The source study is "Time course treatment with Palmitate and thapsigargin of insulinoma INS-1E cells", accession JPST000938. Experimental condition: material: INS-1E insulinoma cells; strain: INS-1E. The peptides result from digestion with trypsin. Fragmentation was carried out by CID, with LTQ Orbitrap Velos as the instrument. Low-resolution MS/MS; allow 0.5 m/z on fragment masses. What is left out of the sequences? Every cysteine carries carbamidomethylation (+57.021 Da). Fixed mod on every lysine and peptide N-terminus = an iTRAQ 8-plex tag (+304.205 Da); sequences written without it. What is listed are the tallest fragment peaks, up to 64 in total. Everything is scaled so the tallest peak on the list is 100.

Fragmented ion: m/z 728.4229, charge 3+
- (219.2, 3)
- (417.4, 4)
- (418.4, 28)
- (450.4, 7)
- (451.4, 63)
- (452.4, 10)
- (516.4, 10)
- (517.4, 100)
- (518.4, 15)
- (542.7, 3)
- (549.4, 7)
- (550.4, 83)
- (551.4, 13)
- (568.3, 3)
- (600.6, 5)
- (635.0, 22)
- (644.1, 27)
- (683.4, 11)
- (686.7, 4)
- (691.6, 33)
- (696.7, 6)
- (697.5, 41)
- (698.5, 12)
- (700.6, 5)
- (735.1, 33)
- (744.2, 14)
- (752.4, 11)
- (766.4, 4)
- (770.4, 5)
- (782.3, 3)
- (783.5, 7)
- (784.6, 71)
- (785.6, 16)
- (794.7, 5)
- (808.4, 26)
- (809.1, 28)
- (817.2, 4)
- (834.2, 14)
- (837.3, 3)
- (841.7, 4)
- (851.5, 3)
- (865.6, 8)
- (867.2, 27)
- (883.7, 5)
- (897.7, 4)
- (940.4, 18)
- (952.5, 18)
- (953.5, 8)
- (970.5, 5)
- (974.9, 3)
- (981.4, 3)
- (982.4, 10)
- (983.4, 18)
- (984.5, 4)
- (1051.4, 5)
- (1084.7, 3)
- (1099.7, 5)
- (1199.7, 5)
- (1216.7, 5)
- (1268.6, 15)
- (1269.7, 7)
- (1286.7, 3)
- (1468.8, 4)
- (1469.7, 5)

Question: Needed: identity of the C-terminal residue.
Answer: K, that is, lysine.

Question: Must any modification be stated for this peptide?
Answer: No, none.

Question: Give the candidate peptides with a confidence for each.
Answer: IVPLNNEDSLSFVK
Assignment confidence: very high, 99%

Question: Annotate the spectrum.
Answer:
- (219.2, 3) unassigned
- (417.4, 4) unassigned
- (418.4, 28) b1
- (450.4, 7) unassigned
- (451.4, 63) y1
- (452.4, 10) y1 isotope
- (516.4, 10) unassigned
- (517.4, 100) b2
- (518.4, 15) b2 isotope
- (542.7, 3) unassigned
- (549.4, 7) unassigned
- (550.4, 83) y2
- (551.4, 13) y2 isotope
- (568.3, 3) unassigned
- (600.6, 5) b8++
- (635.0, 22) b9-H2O++
- (644.1, 27) b9++
- (683.4, 11) unassigned
- (686.7, 4) unassigned
- (691.6, 33) b10-H2O++
- (696.7, 6) unassigned
- (697.5, 41) y3
- (698.5, 12) y3 isotope
- (700.6, 5) b10++
- (735.1, 33) b11-H2O++
- (744.2, 14) b11++
- (752.4, 11) unassigned
- (766.4, 4) y4-H2O
- (770.4, 5) unassigned
- (782.3, 3) unassigned
- (783.5, 7) unassigned
- (784.6, 71) y4
- (785.6, 16) unassigned
- (794.7, 5) unassigned
- (808.4, 26) b12-H2O++
- (809.1, 28) unassigned
- (817.2, 4) unassigned
- (834.2, 14) y12++
- (837.3, 3) unassigned
- (841.7, 4) b5
- (851.5, 3) unassigned
- (865.6, 8) unassigned
- (867.2, 27) b13++
- (883.7, 5) y13++
- (897.7, 4) y5
- (940.4, 18) unassigned
- (952.5, 18) unassigned
- (953.5, 8) unassigned
- (970.5, 5) unassigned
- (974.9, 3) unassigned
- (981.4, 3) unassigned
- (982.4, 10) unassigned
- (983.4, 18) unassigned
- (984.5, 4) unassigned
- (1051.4, 5) unassigned
- (1084.7, 3) b7
- (1099.7, 5) y7
- (1199.7, 5) b8
- (1216.7, 5) unassigned
- (1268.6, 15) b9-H2O
- (1269.7, 7) b9-H2O isotope
- (1286.7, 3) b9
- (1468.8, 4) b11-H2O
- (1469.7, 5) unassigned

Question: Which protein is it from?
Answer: Dynein axonemal assembly factor 9 (Dnaaf9, A0ABK0LQG3, Rattus norvegicus), residues 438 to 451.

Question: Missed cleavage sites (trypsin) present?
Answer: No missed cleavages.

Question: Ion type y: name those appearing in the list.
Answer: y1, y2, y3, y4, y5, y7, y12 and y13.